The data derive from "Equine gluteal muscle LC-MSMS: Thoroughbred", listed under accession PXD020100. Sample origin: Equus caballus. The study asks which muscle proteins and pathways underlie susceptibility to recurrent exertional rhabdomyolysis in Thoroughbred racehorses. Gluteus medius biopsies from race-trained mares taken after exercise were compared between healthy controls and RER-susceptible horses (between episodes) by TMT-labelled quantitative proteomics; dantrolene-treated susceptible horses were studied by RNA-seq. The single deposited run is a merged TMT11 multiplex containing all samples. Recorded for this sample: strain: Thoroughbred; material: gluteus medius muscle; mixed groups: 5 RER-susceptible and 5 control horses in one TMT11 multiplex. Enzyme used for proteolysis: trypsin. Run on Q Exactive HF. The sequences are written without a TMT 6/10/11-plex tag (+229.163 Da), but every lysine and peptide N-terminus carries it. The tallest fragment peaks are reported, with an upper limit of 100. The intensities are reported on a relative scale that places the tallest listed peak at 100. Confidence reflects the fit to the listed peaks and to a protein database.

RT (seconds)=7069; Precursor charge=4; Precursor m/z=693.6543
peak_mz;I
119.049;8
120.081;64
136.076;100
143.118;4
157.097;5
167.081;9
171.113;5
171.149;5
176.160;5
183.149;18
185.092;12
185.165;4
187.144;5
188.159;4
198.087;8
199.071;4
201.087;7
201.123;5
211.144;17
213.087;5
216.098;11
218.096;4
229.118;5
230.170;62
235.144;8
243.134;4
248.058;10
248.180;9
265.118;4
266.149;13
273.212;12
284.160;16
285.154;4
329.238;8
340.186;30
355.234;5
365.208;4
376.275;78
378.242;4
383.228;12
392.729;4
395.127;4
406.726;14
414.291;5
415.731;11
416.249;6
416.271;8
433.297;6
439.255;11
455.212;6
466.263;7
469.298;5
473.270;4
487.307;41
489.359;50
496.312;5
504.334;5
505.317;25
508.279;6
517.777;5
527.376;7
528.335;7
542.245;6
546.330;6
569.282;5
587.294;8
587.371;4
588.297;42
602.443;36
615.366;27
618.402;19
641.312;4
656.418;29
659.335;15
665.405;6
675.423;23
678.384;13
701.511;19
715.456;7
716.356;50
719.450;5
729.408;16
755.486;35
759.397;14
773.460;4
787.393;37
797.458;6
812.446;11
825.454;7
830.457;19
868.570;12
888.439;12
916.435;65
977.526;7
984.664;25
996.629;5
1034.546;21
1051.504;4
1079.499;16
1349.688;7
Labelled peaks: 120.08 (imm F), 230.17 (cleaved tag), 266.15 (int VPS-H2O), 284.16 (int VPS), 329.24 (b1), 340.19 (int PLE), 376.28 (y1), 383.23 (int VPSV), 416.27 (b2), 439.26 (int PLEV), 455.21 (int DPLE), 469.30 (b3-H2O), 487.31 (b3), 489.36 (y2), 496.31 (int PSVVI), 587.37 (a4), 602.44 (y3), 615.37 (b4), 701.51 (y4), 729.41 (b5), 812.45 (b6-H2O), 830.46 (b6), 977.53 (b7), 984.66 (y7), 1034.55 (b8), 1349.69 (b11)
Ranked matches:
1. VSAQNTFGISDPLEVPSVVIIK (0.99)
PTMs: only the fixed ones; Monoisotopic mass: 2770.5886 Da; Protein match: Titin (TTN, A0A5F5PKC5); Protein positions: 31688-31709; Taxon: Equus caballus; Order not fixed by the main ion series: I9-D11, P12-V15, P16-V18